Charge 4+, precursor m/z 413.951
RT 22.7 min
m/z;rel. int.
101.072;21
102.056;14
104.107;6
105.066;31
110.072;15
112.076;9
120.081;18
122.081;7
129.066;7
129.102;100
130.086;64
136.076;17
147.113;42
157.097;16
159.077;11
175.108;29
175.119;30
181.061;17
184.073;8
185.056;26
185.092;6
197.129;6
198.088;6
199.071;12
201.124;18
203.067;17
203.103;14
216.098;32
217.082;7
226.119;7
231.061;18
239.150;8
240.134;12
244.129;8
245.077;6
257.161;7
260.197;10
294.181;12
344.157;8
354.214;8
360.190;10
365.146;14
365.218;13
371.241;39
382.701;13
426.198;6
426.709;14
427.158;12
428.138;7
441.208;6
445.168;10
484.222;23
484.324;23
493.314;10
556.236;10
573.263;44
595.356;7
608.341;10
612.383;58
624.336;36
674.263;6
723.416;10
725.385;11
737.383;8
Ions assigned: 147.113 -> y1 +K; 294.181 -> y2 +F; 365.218 -> y3 +A; 493.314 -> y4 +K; 608.341 -> y5 +D; 737.383 -> y6 +E; 426.709 -> y7 2+ +D; 484.222 -> y8 2+ +D; 257.161 -> b2 +KQ; 573.263 -> b5 +SND; 129.102 -> y1-H2O; 130.086 -> y1-NH3; 360.190 -> y6-H2O 2+; 239.150 -> b2-H2O; 240.134 -> b2-NH3; 120.081 -> b2-H2O 2+; 441.208 -> b4-NH3; 556.236 -> b5-NH3; 445.168 -> int QSND; 101.072 -> immonium Q; 102.056 -> immonium E
Likeliest peptide: KQSNDIDDEDKAFK
Estimated confidence: 0.99
Elemental formula: C69H109N19O28
Intensity explained: 41%

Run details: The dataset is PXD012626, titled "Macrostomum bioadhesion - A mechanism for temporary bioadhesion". Sample from Macrostomum lignano. Conditions of this sample: strain: DV1. The digest was prepared with trypsin. Tandem mass spectra were obtained on Q Exactive by means of HCD fragmentation.